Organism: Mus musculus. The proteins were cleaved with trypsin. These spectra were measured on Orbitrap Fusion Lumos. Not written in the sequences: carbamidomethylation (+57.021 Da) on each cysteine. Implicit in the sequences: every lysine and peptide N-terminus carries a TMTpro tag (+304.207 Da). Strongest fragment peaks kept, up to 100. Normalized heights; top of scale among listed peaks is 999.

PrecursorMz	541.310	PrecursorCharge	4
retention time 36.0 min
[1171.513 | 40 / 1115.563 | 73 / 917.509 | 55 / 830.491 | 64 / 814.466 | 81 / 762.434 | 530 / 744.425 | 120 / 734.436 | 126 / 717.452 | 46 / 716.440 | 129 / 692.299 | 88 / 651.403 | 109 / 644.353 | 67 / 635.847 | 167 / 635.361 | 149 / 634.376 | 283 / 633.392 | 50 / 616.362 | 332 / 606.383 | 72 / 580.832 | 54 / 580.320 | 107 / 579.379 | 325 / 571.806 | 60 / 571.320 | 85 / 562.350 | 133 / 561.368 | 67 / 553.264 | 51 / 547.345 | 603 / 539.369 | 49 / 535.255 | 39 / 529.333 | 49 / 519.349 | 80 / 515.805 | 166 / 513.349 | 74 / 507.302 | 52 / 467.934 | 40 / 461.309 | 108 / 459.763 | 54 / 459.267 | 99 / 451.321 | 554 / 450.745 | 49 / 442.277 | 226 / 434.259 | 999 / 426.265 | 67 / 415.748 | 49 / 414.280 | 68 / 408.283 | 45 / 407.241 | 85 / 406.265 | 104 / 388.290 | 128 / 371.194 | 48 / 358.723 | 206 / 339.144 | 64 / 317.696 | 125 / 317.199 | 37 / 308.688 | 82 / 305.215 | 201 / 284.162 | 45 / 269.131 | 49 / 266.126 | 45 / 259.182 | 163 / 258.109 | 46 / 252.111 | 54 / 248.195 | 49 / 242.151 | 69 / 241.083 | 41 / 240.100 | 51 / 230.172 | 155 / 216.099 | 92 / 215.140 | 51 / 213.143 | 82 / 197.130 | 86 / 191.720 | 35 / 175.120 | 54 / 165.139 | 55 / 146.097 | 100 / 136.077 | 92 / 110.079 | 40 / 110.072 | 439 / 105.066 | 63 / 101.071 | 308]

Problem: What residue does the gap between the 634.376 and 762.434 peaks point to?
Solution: Observed difference: 128.058. Matching residue: glutamine (Q). Residue mass: 128.059.

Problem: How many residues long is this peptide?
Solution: Peptide length = 13 residues.

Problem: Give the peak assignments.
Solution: 434.259 [b1], 547.345 [b2], 451.321 [y1], 762.434 [b4], 110.072 [immonium H], 616.362 [b3-H2O], 579.379 [y2], 101.071 [immonium Q], 634.376 [b3], 358.723 [y3²⁺], 305.215 [tag ion], 635.847 [y8-NH3²⁺], 515.805 [y6²⁺], 562.350 [y2-NH3], 716.440 [y3], 734.436 [a4], 744.425 [b4-H2O], 580.320 [y7²⁺], 406.265 [a1], 459.267 [y5²⁺], 216.099 [internal SQ], 571.320 [y7-H2O²⁺], 519.349 [a2], 606.383 [a3], 242.151 [internal QL], 644.353 [y8²⁺], 561.368 [y2-H2O], 339.144 [internal SNH], 830.491 [y4], 571.806 [y7-NH3²⁺], 917.509 [y5], 252.111 [internal NH], 240.100 [internal QE-H2O], 529.333 [b2-H2O], 415.748 [y4²⁺], 450.745 [y5-NH3²⁺], 371.194 [internal LQE], 258.109 [internal QE], 266.126 [internal HQ]

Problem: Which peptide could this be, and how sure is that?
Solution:
1. ELSQLQELSNHQK 0.99

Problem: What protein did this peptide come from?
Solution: Kinesin heavy chain isoform 5C (Kif5c, P28738), residues 531 to 543; it is shared, with other genes numbering 2.

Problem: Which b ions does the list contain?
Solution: b1, b2, b3 and b4.

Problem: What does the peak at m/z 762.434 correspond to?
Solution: m/z 762.434 corresponds to b4, i.e. the first 4 residues (ELSQ), charge 1+.

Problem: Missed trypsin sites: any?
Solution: No missed sites.